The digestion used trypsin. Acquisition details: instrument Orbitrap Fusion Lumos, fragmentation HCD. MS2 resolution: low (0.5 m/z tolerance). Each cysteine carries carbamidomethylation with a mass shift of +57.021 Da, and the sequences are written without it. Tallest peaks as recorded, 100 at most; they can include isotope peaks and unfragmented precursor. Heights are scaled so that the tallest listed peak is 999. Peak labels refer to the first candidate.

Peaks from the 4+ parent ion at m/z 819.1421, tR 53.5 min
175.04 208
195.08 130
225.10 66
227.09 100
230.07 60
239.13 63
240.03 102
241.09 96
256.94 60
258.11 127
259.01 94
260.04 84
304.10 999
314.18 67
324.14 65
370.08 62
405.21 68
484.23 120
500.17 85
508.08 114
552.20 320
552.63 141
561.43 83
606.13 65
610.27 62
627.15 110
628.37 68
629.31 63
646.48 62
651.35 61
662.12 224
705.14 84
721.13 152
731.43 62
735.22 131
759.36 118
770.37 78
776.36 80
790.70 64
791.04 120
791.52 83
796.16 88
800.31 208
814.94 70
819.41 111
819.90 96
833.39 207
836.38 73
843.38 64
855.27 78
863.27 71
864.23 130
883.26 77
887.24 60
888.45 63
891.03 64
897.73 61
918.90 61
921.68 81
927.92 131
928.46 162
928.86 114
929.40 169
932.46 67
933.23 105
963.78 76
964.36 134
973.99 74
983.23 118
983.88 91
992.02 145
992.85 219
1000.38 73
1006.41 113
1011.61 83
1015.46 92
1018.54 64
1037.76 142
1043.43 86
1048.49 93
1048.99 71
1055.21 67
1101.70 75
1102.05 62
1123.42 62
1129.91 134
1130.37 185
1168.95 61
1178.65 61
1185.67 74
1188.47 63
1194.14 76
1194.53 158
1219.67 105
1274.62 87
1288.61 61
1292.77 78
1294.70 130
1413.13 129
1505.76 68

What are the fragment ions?
175.04: y1; 304.10: y2; 833.39: y7; 552.20: y9 2+; 863.27: y14 2+; 927.92: y15 2+; 992.02: y16 2+; 1048.49: y17 2+; 1130.37: y18 2+; 1194.53: y19 2+; 256.94: b2; 258.11: b4 2+; 759.36: b6; 887.24: b7; 1015.46: b8; 1178.65: b9; 646.48: b10 2+; 240.03: b2-NH3; 1274.62: b10-NH3

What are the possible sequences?
KQEELMQQYLKEQESYDNRLLMGDER (99%)

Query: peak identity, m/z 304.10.
m/z 304.10 is assigned as y2, that is, the last 2 residues (ER), charge 1+.

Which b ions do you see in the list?
b2, b4, b6, b7, b8, b9 and b10.

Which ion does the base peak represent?
mz=304.10; ion=y2; description=the last 2 residues (ER), charge 1+